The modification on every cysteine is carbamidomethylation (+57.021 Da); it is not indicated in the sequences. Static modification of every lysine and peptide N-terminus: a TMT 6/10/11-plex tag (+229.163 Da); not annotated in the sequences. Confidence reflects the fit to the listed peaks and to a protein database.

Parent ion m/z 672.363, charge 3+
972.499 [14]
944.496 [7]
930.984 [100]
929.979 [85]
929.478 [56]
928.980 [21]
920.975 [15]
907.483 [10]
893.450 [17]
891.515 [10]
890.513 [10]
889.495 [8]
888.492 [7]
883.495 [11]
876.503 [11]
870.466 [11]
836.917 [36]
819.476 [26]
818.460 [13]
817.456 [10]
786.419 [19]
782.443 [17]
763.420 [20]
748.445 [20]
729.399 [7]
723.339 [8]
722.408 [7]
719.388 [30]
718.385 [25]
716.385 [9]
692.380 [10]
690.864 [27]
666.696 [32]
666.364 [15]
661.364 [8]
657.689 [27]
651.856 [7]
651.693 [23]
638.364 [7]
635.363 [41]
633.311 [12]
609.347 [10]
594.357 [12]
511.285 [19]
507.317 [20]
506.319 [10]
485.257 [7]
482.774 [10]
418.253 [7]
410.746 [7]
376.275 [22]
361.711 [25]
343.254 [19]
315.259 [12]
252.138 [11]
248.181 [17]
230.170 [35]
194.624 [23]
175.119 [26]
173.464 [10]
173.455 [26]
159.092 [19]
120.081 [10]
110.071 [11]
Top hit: no reliable match
Precursor neutral mass: 2014.067 Da

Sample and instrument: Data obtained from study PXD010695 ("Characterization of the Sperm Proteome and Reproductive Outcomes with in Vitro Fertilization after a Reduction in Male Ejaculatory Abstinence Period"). Organism of origin: Homo sapiens. Experimental condition: material: sperm from semen; clinical group: normal. Cleaved with trypsin. The fragmentation method was HCD, and the measurements were made on Orbitrap Fusion.